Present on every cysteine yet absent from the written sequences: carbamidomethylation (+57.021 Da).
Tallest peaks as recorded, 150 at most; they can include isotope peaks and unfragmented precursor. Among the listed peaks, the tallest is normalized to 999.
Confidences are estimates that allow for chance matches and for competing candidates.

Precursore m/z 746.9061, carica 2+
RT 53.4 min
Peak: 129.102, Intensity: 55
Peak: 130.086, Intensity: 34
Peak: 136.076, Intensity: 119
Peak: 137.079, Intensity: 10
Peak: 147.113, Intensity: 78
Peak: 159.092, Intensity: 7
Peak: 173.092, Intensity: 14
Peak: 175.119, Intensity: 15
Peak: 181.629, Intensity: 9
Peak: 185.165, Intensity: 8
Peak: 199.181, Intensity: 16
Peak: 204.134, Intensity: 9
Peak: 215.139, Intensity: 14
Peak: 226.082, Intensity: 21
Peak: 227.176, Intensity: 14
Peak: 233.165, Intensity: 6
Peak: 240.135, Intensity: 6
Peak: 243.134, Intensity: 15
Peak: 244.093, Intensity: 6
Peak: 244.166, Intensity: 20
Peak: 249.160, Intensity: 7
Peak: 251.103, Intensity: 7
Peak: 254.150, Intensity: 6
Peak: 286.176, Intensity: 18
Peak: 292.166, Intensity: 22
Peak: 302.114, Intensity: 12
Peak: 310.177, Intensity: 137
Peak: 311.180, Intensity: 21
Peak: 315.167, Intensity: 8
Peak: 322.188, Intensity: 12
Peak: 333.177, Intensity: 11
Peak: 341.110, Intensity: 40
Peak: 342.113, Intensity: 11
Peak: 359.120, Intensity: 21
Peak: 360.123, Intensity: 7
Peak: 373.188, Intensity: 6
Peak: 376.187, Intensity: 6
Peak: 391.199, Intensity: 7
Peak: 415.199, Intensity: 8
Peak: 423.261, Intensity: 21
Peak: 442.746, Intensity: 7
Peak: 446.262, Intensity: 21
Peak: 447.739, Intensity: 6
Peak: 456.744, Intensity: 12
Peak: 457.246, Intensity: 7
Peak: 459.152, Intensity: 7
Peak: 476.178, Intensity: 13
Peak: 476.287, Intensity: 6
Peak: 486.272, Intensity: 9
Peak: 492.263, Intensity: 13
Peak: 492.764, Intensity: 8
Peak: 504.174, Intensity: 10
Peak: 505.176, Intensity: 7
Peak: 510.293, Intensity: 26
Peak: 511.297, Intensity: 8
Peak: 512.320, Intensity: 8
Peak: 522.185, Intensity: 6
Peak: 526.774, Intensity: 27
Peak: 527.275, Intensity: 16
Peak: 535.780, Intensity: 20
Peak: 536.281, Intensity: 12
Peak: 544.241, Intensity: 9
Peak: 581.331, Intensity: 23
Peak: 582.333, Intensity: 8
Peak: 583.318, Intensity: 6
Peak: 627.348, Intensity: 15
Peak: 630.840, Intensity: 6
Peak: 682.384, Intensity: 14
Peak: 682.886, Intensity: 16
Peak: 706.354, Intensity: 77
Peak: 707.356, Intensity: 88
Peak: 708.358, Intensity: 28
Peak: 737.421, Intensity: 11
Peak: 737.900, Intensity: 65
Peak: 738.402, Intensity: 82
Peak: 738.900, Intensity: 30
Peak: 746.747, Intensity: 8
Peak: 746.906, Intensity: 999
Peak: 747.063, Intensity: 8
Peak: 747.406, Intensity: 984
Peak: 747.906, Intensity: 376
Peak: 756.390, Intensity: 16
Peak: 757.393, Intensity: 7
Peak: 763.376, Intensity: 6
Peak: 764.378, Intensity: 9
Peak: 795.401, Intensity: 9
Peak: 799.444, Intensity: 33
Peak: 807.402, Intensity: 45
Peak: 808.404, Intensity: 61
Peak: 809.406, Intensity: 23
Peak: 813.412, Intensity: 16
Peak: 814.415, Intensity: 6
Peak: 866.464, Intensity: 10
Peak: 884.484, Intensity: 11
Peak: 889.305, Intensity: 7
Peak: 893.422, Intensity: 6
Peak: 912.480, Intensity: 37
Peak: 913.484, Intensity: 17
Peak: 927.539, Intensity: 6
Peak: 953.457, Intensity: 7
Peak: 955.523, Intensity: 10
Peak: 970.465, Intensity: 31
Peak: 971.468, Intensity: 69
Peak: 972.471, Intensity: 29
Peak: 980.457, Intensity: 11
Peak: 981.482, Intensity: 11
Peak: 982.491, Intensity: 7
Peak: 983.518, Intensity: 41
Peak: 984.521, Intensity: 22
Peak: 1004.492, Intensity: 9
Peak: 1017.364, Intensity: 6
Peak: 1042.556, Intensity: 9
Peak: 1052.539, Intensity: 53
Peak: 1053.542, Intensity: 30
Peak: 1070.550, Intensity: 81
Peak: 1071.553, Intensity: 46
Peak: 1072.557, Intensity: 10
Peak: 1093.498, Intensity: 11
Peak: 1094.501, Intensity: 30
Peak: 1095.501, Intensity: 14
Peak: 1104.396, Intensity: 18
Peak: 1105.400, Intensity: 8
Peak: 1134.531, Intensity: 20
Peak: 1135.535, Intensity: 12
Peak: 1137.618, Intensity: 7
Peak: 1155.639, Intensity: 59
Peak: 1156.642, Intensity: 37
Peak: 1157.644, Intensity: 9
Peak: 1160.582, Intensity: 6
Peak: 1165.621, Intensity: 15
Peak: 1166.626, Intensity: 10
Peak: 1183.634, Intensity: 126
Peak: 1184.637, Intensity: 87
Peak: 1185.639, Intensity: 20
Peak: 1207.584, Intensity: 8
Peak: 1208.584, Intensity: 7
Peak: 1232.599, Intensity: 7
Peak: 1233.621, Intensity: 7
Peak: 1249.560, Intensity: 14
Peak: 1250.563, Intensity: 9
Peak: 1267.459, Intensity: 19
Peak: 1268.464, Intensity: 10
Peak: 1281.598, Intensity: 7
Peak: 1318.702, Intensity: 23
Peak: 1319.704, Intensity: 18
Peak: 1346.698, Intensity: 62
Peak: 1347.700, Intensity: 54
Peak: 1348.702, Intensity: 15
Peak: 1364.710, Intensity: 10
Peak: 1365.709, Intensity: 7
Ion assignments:
147.113 → y1 +K
310.177 → y2 +Y
423.261 → y3 +L
510.293 → y4 +S
581.331 → y5 +A
737.421 → y7 +GV
866.464 → y8 +E
981.482 → y9 +D
682.384 → y12^2 +LIR
243.134 → b2 +EL
512.320 → b4 +IR
627.348 → b5 +D
756.390 → b6 +E
813.412 → b7 +G
912.480 → b8 +V
456.744 → b8^2
983.518 → b9 +A
492.263 → b9^2
1070.550 → b10 +S
535.780 → b10^2
1183.634 → b11 +L
1346.698 → b12 +Y
129.102 → y1-H2O
130.086 → y1-NH3
292.166 → y2-H2O
795.401 → b7-H2O
447.739 → b8-H2O^2
1052.539 → b10-H2O
526.774 → b10-H2O^2
1165.621 → b11-H2O
583.318 → b11-H2O^2
215.139 → a2
884.484 → a8
955.523 → a9
1042.556 → a10
1155.639 → a11
1318.702 → a12
737.900 → parent-H2O^2
746.906 → parent^2
199.181 → internal-LI-CO
227.176 → internal-LI
315.167 → internal-GVAS
136.076 → immonium Y
137.079 → immonium Y+i
311.180 → y2+i
457.246 → b8^2+i
492.764 → b9^2+i
511.297 → y4+i
527.275 → b10-H2O^2+i
536.281 → b10^2+i
582.333 → y5+i
682.886 → y12^2+i
738.402 → parent-H2O^2+i
738.900 → parent-H2O^2+2i
747.406 → parent^2+i
747.906 → parent^2+2i
757.393 → b6+i
814.415 → b7+i
913.484 → b8+i
982.491 → y9+i
984.521 → b9+i
1053.542 → b10-H2O+i
1071.553 → b10+i
1072.557 → b10+2i
1156.642 → a11+i
1157.644 → a11+2i
1166.626 → b11-H2O+i
1184.637 → b11+i
1185.639 → b11+2i
1319.704 → a12+i
1347.700 → b12+i
1348.702 → b12+2i
Rank 1: ELIRDEGVASLYK
Probability: 99%
Mods: none | Calculated monoisotopic mass: 1491.7933 Da | Error: +2.9 ppm | Share of listed intensity explained: 78% | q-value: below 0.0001 | Organism: Cricetulus griseus | Order not shown by the fragments: I3-R4
Likely co-fragmented peptide: ENDYYTPTGEFR (2+, m/z 746.33): y1 175.119, b2 244.093, y2 322.188, b3 359.120, b4 522.185, y6 706.354, y7 807.402, y8 970.465

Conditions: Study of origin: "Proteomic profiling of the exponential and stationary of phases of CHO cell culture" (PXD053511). The sample was prepared from Cricetulus griseus. A non-antibody-producing CHO-K1GS cell line was grown in shake flasks to compare the proteome of exponential and stationary growth phases. Cells were harvested at 96 h (exponential, n = 4 flasks) and at 168 h (stationary, n = 4 flasks) after seeding. Proteolysis was carried out with trypsin. Spectra were recorded on Orbitrap Eclipse using HCD fragmentation.